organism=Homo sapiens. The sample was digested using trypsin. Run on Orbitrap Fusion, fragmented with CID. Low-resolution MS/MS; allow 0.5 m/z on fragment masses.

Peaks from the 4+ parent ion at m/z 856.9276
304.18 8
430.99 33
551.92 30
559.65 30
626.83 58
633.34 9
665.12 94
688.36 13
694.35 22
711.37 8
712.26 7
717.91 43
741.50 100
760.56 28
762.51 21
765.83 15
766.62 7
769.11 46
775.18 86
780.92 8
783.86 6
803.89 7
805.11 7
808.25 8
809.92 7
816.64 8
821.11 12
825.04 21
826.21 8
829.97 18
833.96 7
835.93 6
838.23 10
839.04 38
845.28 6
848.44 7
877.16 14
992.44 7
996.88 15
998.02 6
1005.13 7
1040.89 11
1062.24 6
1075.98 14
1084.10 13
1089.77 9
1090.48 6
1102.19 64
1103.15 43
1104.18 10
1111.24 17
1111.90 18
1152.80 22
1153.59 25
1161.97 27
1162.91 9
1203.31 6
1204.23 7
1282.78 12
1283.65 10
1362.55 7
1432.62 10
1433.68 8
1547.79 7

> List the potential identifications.
* [TMT6plex]-K[TMT6plex]SADAGSQK[TMT6plex]DSDDSAATPQDETVEER (confidence 99%)

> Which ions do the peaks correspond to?
m/z 741.50: y18 3+ or b16 3+
m/z 665.12: b13 3+
m/z 775.18: b17 3+
m/z 1102.19: y9
m/z 717.91: b15 3+
m/z 1103.15: y9 isotope
m/z 430.99: b4 2+
m/z 551.92: y9 2+
m/z 1161.97: b17 2+
m/z 1153.59: b17-NH3 2+ or b17-H2O 2+
m/z 1111.24: y18 2+ or b16 2+
m/z 765.83: y14-NH3 2+ or y14-H2O 2+
m/z 996.88: b13 2+
m/z 877.16: y7
m/z 1075.98: b15 2+
m/z 1282.78: y22 2+
m/z 1040.89: b14 2+
m/z 838.23: b10 2+
m/z 1432.62: y13
m/z 633.34: y5
m/z 780.92: b9 2+
m/z 1433.68: y13 isotope
m/z 304.18: y2
m/z 1005.13: y8
m/z 783.86: y19 3+

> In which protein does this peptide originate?
Triple functional domain protein (TRIO, O75962), residues 1808 to 1833.

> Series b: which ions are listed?
b4, b9, b10, b13, b14, b15 and b17.

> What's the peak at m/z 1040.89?
The ion at m/z 1040.89 is b14 2+, corresponding to the first 14 residues (KSADAGSQKDSDDS), charge 2+.

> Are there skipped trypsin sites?
Total missed: 2 (after K1 and K9).